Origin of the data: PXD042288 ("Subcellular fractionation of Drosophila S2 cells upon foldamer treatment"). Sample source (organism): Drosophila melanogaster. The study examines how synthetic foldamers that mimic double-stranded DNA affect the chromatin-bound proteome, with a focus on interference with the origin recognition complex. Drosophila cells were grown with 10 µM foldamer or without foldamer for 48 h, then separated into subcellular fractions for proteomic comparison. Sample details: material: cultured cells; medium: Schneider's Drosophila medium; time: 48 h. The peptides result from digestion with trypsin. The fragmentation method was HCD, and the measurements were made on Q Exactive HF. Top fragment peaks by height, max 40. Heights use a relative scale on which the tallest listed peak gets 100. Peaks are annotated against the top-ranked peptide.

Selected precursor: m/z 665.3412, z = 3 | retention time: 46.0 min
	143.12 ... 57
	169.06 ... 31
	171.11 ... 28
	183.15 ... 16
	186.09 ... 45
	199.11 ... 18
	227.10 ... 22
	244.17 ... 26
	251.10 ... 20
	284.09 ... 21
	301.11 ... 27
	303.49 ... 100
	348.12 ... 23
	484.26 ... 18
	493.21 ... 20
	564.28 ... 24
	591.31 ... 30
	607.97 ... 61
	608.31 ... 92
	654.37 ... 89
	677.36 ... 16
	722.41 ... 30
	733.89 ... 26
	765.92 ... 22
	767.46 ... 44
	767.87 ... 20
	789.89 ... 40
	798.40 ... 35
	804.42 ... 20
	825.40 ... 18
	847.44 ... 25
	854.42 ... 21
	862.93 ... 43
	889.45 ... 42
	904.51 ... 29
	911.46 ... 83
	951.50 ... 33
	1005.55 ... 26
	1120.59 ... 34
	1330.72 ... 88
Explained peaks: y4 484.26, y6 +GI 654.37, y8 +HI 904.51, y9 +T 1005.55, y10 +D 1120.59, y12 +PI 1330.72, y13^2 +L 722.41, y14^2 +S 765.92, b2 +GQ 186.09, b3 +D 301.11, b2-NH3 169.06, b3-NH3 284.09, int(PIDTH) 564.28
ID: GQDYSLPIDTHIGIAHTR
Confidence: confident, 99%
Precursor mass error: +0.0 ppm
Intensity explained: 33%
Bonds covered: 10 of 17
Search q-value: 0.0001
From protein: glutamine--fructose-6-phosphate transaminase (isomerizing) (Gfat2, Q9VAW3)
Protein positions: 75-92
Protein's organism: Drosophila melanogaster
Measured neutral mass: 1993.002 Da